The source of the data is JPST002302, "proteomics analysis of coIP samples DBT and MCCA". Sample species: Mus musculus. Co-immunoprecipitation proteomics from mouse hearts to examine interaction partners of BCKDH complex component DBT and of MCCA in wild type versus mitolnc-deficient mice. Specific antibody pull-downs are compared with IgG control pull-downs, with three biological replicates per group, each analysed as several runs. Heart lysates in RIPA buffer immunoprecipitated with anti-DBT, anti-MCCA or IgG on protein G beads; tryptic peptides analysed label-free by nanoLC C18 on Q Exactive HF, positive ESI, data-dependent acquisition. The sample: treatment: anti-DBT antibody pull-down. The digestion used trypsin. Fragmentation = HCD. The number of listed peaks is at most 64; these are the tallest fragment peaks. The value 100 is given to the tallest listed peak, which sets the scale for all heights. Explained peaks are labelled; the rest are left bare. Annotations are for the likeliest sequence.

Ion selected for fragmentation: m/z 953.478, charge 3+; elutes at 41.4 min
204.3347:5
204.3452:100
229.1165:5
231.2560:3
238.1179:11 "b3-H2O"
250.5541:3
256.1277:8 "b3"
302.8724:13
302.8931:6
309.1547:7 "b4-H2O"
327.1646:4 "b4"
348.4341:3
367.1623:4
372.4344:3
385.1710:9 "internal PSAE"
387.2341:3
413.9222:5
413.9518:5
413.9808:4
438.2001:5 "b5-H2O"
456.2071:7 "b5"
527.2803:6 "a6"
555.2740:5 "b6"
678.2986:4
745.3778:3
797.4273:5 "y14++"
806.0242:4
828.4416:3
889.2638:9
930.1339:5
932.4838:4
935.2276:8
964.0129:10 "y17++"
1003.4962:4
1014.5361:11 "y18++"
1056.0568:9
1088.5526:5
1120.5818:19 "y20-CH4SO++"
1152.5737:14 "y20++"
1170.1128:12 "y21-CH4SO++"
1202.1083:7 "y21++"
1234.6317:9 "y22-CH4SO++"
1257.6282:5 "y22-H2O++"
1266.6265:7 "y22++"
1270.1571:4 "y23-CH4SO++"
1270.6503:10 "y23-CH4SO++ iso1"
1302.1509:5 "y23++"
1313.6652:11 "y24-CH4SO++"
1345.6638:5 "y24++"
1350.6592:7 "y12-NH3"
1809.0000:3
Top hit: APSAEVEM[Oxidation]TAYVLLAYLTSESSRPTR, probability 90%
Molecular formula: C124H200N32O43S; Theoretical neutral mass: 2857.4168 Da; Explained intensity: 48%; Organism: Mus musculus; Residues the ladder does not order: A1-P2, E7-M8, A10-V12, L13-R26